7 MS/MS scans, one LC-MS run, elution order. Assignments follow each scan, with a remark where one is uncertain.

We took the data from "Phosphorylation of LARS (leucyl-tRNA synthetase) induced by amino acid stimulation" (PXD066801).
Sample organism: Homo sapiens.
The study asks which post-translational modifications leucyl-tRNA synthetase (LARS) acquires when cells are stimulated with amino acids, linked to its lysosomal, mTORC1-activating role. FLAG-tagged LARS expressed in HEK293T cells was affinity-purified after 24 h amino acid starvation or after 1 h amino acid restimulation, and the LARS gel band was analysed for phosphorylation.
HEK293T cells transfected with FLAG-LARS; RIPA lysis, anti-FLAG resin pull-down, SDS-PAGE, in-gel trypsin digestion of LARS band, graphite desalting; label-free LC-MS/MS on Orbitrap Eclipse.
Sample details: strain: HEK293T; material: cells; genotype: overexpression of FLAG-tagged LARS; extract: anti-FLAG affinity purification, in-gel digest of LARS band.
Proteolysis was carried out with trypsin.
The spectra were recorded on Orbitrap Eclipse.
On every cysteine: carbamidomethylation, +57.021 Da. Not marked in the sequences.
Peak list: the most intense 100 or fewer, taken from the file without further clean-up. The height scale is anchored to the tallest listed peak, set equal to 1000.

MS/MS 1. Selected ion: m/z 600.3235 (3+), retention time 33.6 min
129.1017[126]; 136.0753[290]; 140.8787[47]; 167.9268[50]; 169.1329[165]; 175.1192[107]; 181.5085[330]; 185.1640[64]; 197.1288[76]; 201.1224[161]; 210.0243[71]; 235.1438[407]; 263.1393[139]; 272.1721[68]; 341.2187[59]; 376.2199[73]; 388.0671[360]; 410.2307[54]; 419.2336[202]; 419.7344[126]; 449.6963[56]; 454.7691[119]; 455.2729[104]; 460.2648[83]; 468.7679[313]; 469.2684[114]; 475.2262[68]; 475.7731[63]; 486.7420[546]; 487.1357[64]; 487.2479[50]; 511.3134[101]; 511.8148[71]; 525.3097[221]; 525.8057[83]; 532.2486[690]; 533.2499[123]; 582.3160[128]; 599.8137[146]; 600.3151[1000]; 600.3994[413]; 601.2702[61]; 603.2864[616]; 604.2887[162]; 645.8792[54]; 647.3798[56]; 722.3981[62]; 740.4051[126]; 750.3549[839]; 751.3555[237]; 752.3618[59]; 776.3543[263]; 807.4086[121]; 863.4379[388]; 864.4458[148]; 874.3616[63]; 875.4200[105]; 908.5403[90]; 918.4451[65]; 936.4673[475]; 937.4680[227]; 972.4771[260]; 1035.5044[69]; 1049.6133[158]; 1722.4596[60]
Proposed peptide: RPKPSSSPVIFAGGQDR (0.99)
Modified residues: none; Molecular formula: C78H127N25O24; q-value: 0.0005; Cleavage: one end was not made by the enzyme
Fragment assignments: 175.1192: y1 +R, 475.2262: y4 +GQD, 532.2486: y5 +G, 603.2864: y6 +A, 750.3549: y7 +F, 863.4379: y8 +I, 740.4051: b7, 419.2336: b8^2 +P, 468.7679: b9^2 +V, 1049.6133: b10 +I, 525.3097: b10^2, 722.3981: b7-H2O, 410.2307: b8-H2O^2, 169.1329: internal-PV-CO, 197.1288: internal-PV, 419.7344: b8^2+i, 469.2684: b9^2+i, 533.2499: y5+i, 604.2887: y6+i, 751.3555: y7+i, 752.3618: y7+2i, 864.4458: y8+i

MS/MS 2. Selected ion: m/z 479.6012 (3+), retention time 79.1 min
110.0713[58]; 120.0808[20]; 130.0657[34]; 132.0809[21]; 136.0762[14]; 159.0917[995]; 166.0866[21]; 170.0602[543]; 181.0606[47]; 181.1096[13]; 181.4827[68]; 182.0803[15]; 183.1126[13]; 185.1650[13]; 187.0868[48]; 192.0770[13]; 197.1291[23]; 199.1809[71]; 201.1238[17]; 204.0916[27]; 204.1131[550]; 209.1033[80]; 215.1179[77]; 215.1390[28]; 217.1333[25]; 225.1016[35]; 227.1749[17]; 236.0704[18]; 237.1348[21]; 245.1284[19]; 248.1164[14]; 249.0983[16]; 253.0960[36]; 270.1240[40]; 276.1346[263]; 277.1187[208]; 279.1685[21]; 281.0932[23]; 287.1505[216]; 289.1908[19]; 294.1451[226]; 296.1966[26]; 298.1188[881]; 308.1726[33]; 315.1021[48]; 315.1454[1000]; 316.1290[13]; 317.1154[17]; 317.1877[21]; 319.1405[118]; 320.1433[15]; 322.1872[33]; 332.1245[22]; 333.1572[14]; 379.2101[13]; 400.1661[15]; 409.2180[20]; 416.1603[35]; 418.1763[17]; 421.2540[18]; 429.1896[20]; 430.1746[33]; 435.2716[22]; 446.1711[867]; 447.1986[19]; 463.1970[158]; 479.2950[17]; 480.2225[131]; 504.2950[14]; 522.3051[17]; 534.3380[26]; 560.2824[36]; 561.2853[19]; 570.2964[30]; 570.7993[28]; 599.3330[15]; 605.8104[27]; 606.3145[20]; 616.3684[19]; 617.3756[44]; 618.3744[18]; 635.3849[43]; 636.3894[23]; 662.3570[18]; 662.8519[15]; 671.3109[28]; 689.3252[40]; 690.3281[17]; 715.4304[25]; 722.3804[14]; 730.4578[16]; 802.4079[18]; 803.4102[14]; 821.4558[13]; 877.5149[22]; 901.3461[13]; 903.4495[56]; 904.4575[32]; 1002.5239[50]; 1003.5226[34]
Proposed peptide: LLAHVTLELQHY (0.90)
Modified residues: none; Molecular formula: C67H105N17O18; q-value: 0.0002; Cleavage: one end was not made by the enzyme
Fragment assignments: 182.0803: y1 +Y, 319.1405: y2 +H, 447.1986: y3 +Q, 560.2824: y4 +L, 689.3252: y5 +E, 802.4079: y6 +L, 903.4495: y7 +T, 1002.5239: y8 +V, 570.2964: y9^2 +H, 605.8104: y10^2 +A, 662.3570: y11^2 +L, 227.1749: b2 +LL, 435.2716: b4 +AH, 534.3380: b5 +V, 635.3849: b6 +T, 877.5149: b8 +LE, 429.1896: y3-H2O, 430.1746: y3-NH3, 671.3109: y5-H2O, 617.3756: b6-H2O, 730.4578: b7-H2O, 199.1809: a2, 110.0713: imm. H, 136.0762: imm. Y, 320.1433: y2+i, 561.2853: y4+i, 570.7993: y9^2+i, 606.3145: y10^2+i, 618.3744: b6-H2O+i, 636.3894: b6+i, 690.3281: y5+i, 803.4102: y6+i, 904.4575: y7+i, 1003.5226: y8+i

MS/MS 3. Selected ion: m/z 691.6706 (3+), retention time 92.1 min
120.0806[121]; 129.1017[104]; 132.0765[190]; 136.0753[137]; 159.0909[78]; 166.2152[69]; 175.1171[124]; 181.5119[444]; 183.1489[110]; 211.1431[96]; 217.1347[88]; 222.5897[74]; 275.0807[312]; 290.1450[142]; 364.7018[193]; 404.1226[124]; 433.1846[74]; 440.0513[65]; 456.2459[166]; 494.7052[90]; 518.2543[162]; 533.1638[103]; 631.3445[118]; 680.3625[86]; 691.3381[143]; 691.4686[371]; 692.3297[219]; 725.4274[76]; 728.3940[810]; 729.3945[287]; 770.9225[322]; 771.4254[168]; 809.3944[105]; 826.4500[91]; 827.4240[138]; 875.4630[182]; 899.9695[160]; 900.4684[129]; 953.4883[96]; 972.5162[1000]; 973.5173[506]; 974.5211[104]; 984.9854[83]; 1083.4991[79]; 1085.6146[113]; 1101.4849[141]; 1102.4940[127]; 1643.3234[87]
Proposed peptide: NCEEPTEKLPFPIIDDR (0.99)
Modified residues: only the fixed ones; Molecular formula: C90H141N23O31S; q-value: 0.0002; Cleavage: one end was not made by the enzyme
Fragment assignments: 175.1171: y1 +R, 290.1450: y2 +D, 518.2543: y4 +ID, 631.3445: y5 +I, 728.3940: y6 +P, 364.7018: y6^2, 875.4630: y7 +F, 972.5162: y8 +P, 1085.6146: y9 +L, 770.9225: y13^2, 899.9695: y15^2 +EE, 275.0807: b2 +NC, 404.1226: b3 +E, 533.1638: b4 +E, 494.7052: b8^2, 1101.4849: b9 +L, 826.4500: y14-H2O^2, 183.1489: internal-LP-CO, 211.1431: internal-LP, 456.2459: internal-PTEK, 120.0806: imm. F, 729.3945: y6+i, 771.4254: y13^2+i, 900.4684: y15^2+i, 973.5173: y8+i, 974.5211: y8+2i, 1102.4940: b9+i

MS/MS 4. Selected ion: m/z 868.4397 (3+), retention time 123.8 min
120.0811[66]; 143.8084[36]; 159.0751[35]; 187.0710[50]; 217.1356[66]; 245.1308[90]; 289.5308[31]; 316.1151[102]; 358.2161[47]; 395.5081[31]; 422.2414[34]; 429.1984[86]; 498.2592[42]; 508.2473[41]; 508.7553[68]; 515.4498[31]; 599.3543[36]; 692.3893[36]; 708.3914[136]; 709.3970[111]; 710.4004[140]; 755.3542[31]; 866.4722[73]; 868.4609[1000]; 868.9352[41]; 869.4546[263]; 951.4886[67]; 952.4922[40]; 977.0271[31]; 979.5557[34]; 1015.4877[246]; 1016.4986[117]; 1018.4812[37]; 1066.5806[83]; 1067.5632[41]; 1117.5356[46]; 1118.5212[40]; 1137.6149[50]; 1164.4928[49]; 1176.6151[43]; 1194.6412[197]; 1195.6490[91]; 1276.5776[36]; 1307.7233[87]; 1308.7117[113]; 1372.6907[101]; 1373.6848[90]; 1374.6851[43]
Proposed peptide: MIICLEEEVLPFIPSASEHM(ox)LK selected as M+1 (0.60)
Fragment assignments: 1015.4877: y9, 508.2473: y9^2, 1372.6907: y12 +PFI, 245.1308: b2 +MI, 358.2161: b3 +I, 1117.5356: b9, 951.4886: y9-CH4SO, 217.1356: a2, 120.0811: imm. F, 952.4922: y9-CH4SO+i, 1016.4986: y9+i, 1373.6848: y12+i, 1374.6851: y12+2i

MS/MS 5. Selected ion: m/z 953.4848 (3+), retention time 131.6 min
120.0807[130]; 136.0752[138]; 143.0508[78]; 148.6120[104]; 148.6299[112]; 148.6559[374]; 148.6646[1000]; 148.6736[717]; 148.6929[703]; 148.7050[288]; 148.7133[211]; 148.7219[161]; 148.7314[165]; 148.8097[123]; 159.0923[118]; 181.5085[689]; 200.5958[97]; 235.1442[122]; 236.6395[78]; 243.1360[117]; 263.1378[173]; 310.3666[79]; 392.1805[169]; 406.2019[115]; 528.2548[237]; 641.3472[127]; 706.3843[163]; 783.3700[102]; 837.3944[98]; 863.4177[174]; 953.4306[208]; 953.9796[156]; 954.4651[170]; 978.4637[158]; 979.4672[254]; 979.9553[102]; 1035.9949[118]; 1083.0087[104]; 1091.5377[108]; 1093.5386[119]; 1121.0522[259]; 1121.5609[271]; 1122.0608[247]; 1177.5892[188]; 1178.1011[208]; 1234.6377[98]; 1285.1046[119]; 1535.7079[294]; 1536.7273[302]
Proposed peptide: VYELLGLLGEVHPSEMINN(deam)AENLFR (0.30) / VYELLGLLGEVHPSEMINNAEN(deam)LFR (0.30) / VYELLGLLGEVHPSEMIN(deam)NAENLFR (0.25)
Too few site-determining ions to place the modification firmly.
Fragment assignments, assuming the first: 978.4637: y8, 1091.5377: y9 +I, 1535.7079: y13, 1035.9949: y18^2, 1121.0522: y20^2 +GL, 1177.5892: y21^2 +L, 263.1378: b2 +VY, 392.1805: b3 +E, 235.1442: a2, 120.0807: imm. F, 136.0752: imm. Y, 1121.5609: y20^2+i, 1122.0608: y20^2+2i, 1178.1011: y21^2+i

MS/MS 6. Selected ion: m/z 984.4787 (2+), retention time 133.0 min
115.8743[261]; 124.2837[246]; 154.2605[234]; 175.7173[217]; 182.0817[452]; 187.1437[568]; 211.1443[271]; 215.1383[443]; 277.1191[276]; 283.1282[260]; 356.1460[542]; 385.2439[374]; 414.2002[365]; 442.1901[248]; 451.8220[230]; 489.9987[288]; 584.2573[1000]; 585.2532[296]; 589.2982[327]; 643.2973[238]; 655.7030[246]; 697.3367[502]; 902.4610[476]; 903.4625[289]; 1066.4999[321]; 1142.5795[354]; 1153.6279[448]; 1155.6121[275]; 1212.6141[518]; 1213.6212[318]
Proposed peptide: FEVNVAELPEEIDISTY (0.90)
Modified residues: none; Molecular formula: C89H134N18O32; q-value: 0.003; Cleavage: one end was not made by the enzyme
Fragment assignments: 182.0817: y1 +Y, 283.1282: y2 +T, 1066.4999: y9, 277.1191: b2 +FE, 589.2982: b5 +VNV, 902.4610: b8 +AEL, 356.1460: internal-PEE, 414.2002: internal-NVAE, 584.2573: internal-PEEID, 697.3367: internal-PEEIDI, 903.4625: b8+i

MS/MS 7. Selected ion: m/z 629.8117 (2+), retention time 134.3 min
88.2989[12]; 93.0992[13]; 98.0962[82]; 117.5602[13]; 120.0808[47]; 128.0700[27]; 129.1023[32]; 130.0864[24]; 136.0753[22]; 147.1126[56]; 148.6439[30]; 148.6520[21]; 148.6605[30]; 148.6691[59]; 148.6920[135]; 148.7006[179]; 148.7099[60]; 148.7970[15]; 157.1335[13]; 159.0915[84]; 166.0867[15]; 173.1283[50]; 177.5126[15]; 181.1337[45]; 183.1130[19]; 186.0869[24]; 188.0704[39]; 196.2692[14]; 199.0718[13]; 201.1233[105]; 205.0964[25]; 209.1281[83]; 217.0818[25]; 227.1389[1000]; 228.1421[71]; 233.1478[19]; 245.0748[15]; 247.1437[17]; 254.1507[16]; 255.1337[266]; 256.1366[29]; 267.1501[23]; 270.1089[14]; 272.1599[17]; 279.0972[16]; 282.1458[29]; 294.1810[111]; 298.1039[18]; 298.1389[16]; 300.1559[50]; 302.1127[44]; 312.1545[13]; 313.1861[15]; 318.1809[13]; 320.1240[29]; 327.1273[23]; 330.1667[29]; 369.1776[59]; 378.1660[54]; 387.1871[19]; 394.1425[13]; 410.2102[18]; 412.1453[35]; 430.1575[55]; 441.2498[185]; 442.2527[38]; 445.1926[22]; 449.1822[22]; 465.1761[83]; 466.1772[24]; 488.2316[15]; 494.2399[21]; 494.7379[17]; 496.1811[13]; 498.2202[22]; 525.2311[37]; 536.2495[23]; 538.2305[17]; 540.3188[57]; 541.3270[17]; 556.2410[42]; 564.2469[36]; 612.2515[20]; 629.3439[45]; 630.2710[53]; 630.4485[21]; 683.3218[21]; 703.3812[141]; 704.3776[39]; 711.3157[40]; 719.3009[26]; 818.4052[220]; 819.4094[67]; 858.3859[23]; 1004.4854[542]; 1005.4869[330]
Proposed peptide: (+26)-EVWDYVFFK (0.90)
Modified residues: an acetaldehyde adduct on the N-terminus; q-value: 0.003
Fragment assignments: 147.1126: y1 +K, 294.1810: y2 +F, 441.2498: y3 +F, 540.3188: y4 +V, 703.3812: y5 +Y, 818.4052: y6 +D, 1004.4854: y7 +W, 255.1337: b2 +(+26)-EV, 556.2410: b4 +WD, 719.3009: b5 +Y, 129.1023: y1-H2O, 130.0864: y1-NH3, 538.2305: b4-H2O, 128.0700: a1, 227.1389: a2, 247.1437: internal-VF, 279.0972: internal-DY, 302.1127: internal-WD, 378.1660: internal-DYV, 410.2102: internal-YVF, 465.1761: internal-WDY, 525.2311: internal-DYVF, 564.2469: internal-VWDY, 120.0808: imm. F, 136.0753: imm. Y, 159.0915: imm. W, 228.1421: a2+i, 256.1366: b2+i, 442.2527: y3+i, 466.1772: internal-WDY+i, 541.3270: y4+i, 819.4094: y6+i, 1005.4869: y7+i